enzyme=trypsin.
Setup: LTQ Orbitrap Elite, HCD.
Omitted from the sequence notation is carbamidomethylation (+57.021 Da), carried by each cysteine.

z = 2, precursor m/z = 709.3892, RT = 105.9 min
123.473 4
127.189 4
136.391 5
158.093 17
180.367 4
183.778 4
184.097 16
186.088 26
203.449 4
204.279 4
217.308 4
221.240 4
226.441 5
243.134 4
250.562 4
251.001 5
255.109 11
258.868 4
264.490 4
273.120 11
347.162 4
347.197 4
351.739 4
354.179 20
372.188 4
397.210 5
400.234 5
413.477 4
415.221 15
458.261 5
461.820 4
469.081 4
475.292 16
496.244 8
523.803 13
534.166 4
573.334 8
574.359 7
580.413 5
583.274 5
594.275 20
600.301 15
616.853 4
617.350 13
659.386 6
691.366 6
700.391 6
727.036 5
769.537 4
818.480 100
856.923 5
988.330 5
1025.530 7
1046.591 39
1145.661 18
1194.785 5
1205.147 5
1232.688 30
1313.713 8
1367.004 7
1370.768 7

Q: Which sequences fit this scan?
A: NASVK[Succinyl]PFVTLNK
Certainty: 99%

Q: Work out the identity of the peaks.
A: 475.29: y4 | 574.36: y5 | 818.48: y7 | 1046.59: y8 | 523.80: y8++ | 1145.66: y9 | 573.33: y9++ | 1232.69: y10 | 616.85: y10++ | 186.09: b2 | 273.12: b3 | 372.19: b4 | 600.30: b5 | 458.26: y4-NH3 | 255.11: b3-H2O | 354.18: b4-H2O | 583.27: b5-NH3 | 158.09: a2 | 700.39: parent-H2O++ | 397.21: internal SVK[Succinyl]-H2O | 415.22: internal SVK[Succinyl]

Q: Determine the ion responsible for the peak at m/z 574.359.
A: The peak at m/z 574.359 comes from y5, that is, the last 5 residues (VTLNK), charge 1+.

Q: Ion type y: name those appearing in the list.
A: y4, y5, y7, y8, y9 and y10.